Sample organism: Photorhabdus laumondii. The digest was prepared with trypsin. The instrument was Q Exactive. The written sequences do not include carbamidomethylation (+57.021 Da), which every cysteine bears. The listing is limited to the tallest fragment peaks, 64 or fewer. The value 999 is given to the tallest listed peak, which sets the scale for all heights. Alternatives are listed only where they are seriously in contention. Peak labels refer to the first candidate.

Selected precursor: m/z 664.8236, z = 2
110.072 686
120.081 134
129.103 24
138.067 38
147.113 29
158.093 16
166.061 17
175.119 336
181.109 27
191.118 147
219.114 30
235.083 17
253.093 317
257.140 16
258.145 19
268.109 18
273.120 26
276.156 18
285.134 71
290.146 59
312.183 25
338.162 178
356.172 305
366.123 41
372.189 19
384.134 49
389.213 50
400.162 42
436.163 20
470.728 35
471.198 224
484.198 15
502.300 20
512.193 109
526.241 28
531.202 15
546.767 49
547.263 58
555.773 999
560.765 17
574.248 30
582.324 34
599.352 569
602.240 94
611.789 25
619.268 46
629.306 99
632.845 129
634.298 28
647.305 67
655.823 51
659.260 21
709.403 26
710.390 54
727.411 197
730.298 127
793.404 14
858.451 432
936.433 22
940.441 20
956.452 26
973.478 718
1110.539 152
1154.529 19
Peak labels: 175.119: y1 +R, 290.146: y2 +D, 389.213: y3 +V, 502.300: y4 +I, 599.352: y5 +P, 727.411: y6 +Q, 858.451: y7 +M, 973.478: y8 +D, 1110.539: y9 +H, 555.773: y9^2, 629.306: y10^2 +F, 219.114: b2 +AF, 356.172: b3 +H, 471.198: b4 +D, 602.240: b5 +M, 730.298: b6 +Q, 940.441: b8 +PI, 1154.529: b10 +VD, 158.093: y1-NH3, 273.120: y2-NH3, 372.189: y3-NH3, 582.324: y5-NH3, 709.403: y6-H2O, 710.390: y6-NH3, 956.452: y8-NH3, 546.767: y9-H2O^2, 547.263: y9-NH3^2, 338.162: b3-H2O, 191.118: a2, 574.248: a5, 655.823: precursor-H2O^2, 253.093: int(HD), 257.140: int(FH-CO), 285.134: int(FH), 384.134: int(HDM), 400.162: int(FHD), 512.193: int(HDMQ), 531.202: int(FHDM), 110.072: imm(H), 120.081: imm(F)
Peptide matches:
1. AFHDMQPIVDR	secure
Modified residues: none; Formula: C58H89N17O17S; Theoretical neutral mass: 1327.6343 Da; Observed mass: 1327.633 Da; Stretches of unproven order: none